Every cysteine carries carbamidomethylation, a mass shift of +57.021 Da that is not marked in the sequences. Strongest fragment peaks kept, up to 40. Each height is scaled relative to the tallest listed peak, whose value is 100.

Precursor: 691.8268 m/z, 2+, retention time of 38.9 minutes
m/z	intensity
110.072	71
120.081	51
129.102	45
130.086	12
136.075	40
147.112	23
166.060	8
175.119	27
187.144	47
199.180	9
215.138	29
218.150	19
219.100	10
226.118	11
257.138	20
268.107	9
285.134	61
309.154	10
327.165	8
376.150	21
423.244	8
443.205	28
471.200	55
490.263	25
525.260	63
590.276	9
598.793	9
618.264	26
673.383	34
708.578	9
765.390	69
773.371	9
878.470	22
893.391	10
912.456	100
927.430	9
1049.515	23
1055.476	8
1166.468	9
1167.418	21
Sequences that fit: {"DAFHFFQSGQAK": "confident, 99%"}
PTMs: none
Formula: C64H87N17O18
Mass error: -1.8 ppm
Share of listed intensity explained: 67%
Bonds covered: 7 of 11
Protein match: Clustered mitochondria protein homolog (CLUH, O75153)
Taxon: Homo sapiens
Neutral mass: 1381.639 Da
Interpreted peaks: 110.072 imm. H | 120.081 imm. F | 129.102 y1-H2O | 130.086 y1-NH3 | 147.112 y1 | 218.150 y2 | 257.138 int. FH-CO | 285.134 int. FH | 443.205 a4 | 471.200 b4 | 490.263 y5 | 525.260 y9++ | 590.276 y10-NH3++ | 598.793 y10++ | 618.264 b5 | 765.390 y7 | 893.391 b7 | 912.456 y8 | 1049.515 y9

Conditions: The specimen is from Homo sapiens. Fragmentation method: HCD.